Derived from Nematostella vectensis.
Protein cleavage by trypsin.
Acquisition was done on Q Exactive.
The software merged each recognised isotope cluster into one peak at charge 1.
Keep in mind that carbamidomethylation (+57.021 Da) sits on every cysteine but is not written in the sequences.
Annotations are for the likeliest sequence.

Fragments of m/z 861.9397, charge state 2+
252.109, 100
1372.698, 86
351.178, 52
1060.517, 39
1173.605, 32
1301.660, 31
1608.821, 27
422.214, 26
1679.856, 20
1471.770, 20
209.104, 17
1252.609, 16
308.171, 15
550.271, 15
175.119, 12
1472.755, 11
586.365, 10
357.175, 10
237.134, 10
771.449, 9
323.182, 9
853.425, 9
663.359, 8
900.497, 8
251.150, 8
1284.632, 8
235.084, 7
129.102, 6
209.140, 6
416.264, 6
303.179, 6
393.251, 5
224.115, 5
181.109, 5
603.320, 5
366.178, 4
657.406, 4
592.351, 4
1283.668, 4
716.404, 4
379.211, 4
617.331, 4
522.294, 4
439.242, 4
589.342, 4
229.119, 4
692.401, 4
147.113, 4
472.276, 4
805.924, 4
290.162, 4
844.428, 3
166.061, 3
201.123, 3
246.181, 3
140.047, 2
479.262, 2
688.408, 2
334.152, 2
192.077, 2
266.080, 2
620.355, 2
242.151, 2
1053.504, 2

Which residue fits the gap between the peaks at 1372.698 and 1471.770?
The residue matching the gap of 99.072 is valine (V), residue mass 99.068.

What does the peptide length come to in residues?
15 residues long.

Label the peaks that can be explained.
175.119 y1, 303.179 y2, 416.264 y3, 586.365 y5, 657.406 y6, 771.449 y7, 900.497 y8, 1060.517 y9, 1173.605 y10, 1301.660 y11, 1372.698 y12, 1471.770 y13, 1608.821 y14, 252.109 b2, 351.178 b3, 422.214 b4, 550.271 b5, 663.359 b6, 1283.668 y11-H2O, 1284.632 y11-NH3, 224.115 a2, 323.182 a3, 853.425 parent-NH3^2, 209.140 int. HV-CO, 237.134 int. HV, 242.151 int. QL, 308.171 int. HVA

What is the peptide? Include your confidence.
1) [Carbamyl]-AHVAQLCENAGLLQR, probability 0.90

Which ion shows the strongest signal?
m/z: 252.109 | Ion: b2 | Description: the first 2 residues (AH), charge 1+

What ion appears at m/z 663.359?
Assignment for m/z 663.359: b6, i.e. the first 6 residues (AHVAQL), charge 1+.

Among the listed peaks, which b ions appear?
b2, b3, b4, b5 and b6.